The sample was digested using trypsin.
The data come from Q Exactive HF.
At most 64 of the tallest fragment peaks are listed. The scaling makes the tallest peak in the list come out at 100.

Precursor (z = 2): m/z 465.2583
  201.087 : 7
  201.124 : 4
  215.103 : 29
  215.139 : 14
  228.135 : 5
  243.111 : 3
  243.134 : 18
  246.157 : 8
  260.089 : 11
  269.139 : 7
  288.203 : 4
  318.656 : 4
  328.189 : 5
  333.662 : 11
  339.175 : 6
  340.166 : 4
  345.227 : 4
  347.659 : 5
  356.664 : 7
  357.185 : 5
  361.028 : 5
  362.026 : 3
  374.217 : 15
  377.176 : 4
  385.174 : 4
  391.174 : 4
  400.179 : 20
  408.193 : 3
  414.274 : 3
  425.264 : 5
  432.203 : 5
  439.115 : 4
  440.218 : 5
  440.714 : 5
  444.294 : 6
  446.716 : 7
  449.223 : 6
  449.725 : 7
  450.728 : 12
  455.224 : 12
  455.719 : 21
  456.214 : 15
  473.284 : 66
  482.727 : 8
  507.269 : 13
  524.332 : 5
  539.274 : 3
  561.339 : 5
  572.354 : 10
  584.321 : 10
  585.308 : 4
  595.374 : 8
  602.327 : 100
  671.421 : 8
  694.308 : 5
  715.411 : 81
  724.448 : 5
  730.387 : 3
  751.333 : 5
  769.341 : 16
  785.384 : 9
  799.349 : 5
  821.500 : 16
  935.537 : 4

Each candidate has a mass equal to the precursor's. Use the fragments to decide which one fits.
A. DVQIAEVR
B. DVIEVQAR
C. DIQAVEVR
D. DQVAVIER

Chosen: B (DVIEVQAR).

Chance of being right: 99%
Interpreted peaks: y2 = 246.157, y3 = 374.217, y4 = 473.284, y5 = 602.327, y6 = 715.411, b2 = 215.103, b3 = 328.189, y3-NH3 = 357.185, y5-H2O = 584.321, internal-IE-CO = 215.139, internal-VQ = 228.135, internal-IE = 243.134